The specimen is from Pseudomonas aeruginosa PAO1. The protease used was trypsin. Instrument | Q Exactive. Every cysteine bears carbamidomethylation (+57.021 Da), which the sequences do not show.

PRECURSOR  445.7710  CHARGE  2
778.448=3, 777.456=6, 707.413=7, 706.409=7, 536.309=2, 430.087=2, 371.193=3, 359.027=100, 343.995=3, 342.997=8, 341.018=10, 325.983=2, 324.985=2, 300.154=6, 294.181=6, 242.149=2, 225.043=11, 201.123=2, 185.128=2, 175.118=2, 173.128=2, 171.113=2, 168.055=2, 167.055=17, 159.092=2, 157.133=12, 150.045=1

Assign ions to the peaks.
[(157.133, "a2"), (706.409, "y6"), (777.456, "y7"), (294.181, "y2"), (185.128, "b2"), (536.309, "y4"), (242.149, "b3")]

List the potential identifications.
{"LAGLELFK": 0.99}

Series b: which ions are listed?
b2 and b3.